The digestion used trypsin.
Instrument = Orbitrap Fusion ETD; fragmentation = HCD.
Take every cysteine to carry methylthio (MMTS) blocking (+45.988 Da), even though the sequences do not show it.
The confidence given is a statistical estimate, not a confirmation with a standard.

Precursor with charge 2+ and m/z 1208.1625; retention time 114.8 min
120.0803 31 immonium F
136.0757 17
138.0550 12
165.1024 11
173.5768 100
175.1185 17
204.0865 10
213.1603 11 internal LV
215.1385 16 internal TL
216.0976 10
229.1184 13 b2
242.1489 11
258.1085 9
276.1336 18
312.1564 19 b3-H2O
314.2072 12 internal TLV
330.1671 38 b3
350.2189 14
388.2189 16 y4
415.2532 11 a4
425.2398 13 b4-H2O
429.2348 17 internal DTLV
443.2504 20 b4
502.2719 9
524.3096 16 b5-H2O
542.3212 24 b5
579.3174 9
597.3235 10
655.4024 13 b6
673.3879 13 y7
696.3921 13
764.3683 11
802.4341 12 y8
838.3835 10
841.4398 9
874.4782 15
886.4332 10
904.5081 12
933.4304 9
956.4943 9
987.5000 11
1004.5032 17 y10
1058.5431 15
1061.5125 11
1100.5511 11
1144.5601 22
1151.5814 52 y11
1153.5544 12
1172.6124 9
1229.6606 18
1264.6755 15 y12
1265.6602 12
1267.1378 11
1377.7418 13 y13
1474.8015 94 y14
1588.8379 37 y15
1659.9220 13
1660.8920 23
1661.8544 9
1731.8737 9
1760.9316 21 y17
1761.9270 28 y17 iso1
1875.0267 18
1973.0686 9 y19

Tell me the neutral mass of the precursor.
It comes to 2414.310 Da, via (m/z − 1.00728) × 2.

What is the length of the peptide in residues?
Residue count: 23.

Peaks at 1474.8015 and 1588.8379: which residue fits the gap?
The residue mass of asparagine (N) is 114.0429, which matches the gap of 114.0364.

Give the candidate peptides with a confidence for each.
LDTLVLTANPLIFMAETALSGPK 99%

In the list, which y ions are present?
y4, y7, y8, y10, y11, y12, y13, y14, y15, y17 and y19.

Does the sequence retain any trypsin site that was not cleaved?
No, none.